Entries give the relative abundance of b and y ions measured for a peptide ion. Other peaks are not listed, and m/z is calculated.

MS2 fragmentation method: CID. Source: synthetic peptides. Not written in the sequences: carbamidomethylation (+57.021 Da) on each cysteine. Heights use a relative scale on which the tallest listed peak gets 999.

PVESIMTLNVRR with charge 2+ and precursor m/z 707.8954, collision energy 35
197.128	4	b2
326.171	199	b3
331.220	14	y2
413.203	166	b4
430.288	54	y3
445.255	35	y7++
501.797	95	y8++
526.287	131	b5
544.331	97	y4
545.313	999	y9++
609.835	122	y10++
657.328	185	b6
657.415	185	y5
659.369	162	y11++
758.375	122	b7
758.463	122	y6
871.459	41	b8
889.504	219	y7
985.502	148	b9
1002.588	68	y8
1084.571	52	b10
1089.620	46	y9
1218.662	38	y10
1240.672	432	b11
1317.731	13	y11

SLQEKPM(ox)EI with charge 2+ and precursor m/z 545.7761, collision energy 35
201.123	111	b2
261.145	30	y2
317.167	1	y5++
329.182	71	b3
342.190	2	b6++
408.180	7	y3
445.718	999	y7++
458.225	152	b4
480.229	214	b8++
502.260	74	y8++
505.233	192	y4
586.320	61	b5
633.328	213	y5
683.372	5	b6
762.370	387	y6
830.408	121	b7
890.429	311	y7
959.450	57	b8
1003.513	1	y8

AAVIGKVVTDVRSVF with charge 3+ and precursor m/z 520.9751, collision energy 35
166.086	131	y1
242.150	174	b3
265.155	5	y2
304.182	3	y5++
320.213	5	b7++
352.187	25	y3
355.234	138	b4
361.695	24	y6++
369.747	36	b8++
412.219	174	y7++
412.255	174	b5
420.271	44	b9++
461.753	27	y8++
477.785	53	b10++
508.288	61	y4
511.287	14	y9++
527.319	4	b11++
540.350	8	b6
575.335	32	y10++
603.846	596	y11++
607.356	65	y5
639.419	78	b7
648.885	82	b13++
660.388	629	y12++
698.420	999	b14++
709.922	404	y13++
722.383	90	y6
738.487	91	b8
745.440	26	y14++
823.431	102	y7
839.535	15	b9
922.499	4	y8
954.562	16	b10
1021.568	4	y9

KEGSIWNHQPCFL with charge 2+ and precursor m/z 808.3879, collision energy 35
258.145	111	b2
279.170	14	y2
315.166	7	b3
351.184	4	b6++
401.189	1	y6++
402.198	4	b4
408.206	1	b7++
439.201	42	y3
458.211	2	y7++
476.735	4	b8++
515.282	56	b5
536.254	543	y4
540.765	37	b9++
551.250	5	y8++
589.291	24	b10++
651.308	16	y10++
664.312	68	y5
669.306	230	b11++
679.819	32	y11++
701.362	85	b6
742.841	743	b12++
744.340	61	y12++
801.371	41	y6
815.405	17	b7
915.414	100	y7
952.464	249	b8
1080.522	999	b9
1101.493	139	y8
1177.575	21	b10
1214.578	32	y9
1301.609	11	y10
1337.606	8	b11
1358.631	63	y11
1484.674	1	b12
1487.674	36	y12

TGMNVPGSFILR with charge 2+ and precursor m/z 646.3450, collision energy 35
288.203	7	y2
290.117	6	b3
346.708	1	y6++
395.235	1	y7++
401.287	11	y3
404.160	22	b4
503.228	379	b5
548.355	8	y4
567.310	25	y10++
595.821	4	y11++
600.281	9	b6
635.388	6	y5
657.302	2	b7
692.409	17	y6
744.334	8	b8
789.462	999	y7
888.530	47	y8
891.403	6	b9
1002.573	49	y9
1004.487	12	b10
1117.571	10	b11
1133.614	1	y10

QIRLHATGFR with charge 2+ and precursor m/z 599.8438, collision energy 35
175.119	190	y1
242.150	65	b2
276.150	30	y5++
322.187	117	y2
344.680	90	y6++
360.219	100	b6++
379.209	217	y3
398.251	306	b3
401.222	229	y7++
439.254	203	b8++
479.272	290	y8++
480.257	271	y4
511.335	730	b4
535.815	999	y9++
551.294	972	y5
648.394	224	b5
688.353	786	y6
719.431	239	b6
801.437	755	y7
820.479	111	b7
877.500	134	b8
957.538	42	y8
1024.569	716	b9
1070.622	324	y9

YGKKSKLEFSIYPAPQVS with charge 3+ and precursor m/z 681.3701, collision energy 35
205.118	11	y2
239.145	1	b4++
282.661	1	b5++
333.177	2	y3
349.187	1	b3
403.250	1	b7++
430.230	99	y4
467.771	4	b8++
477.282	2	b4
501.267	4	y5
541.306	4	b9++
564.314	3	b5
584.822	6	b10++
598.320	73	y6
641.364	79	b11++
722.895	113	b12++
761.383	24	y7
771.422	14	b13++
783.414	4	y14++
805.493	2	b7
806.940	681	b14++
855.467	33	b15++
874.467	2	y8
911.509	4	y16++
919.496	999	b16++
961.499	2	y9
969.030	49	b17++
1108.567	2	y10
1168.636	1	b10
1281.720	1	b11

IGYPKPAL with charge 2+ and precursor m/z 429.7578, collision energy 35
132.102	16	y1
171.113	69	b2
203.139	5	y2
263.173	6	y5++
280.166	1	b5++
300.192	43	y3
328.692	3	b6++
334.176	323	b3
344.705	405	y6++
364.211	21	b7++
525.340	999	y5
559.324	11	b5
656.377	5	b6
688.403	187	y6
727.414	78	b7
745.424	204	y7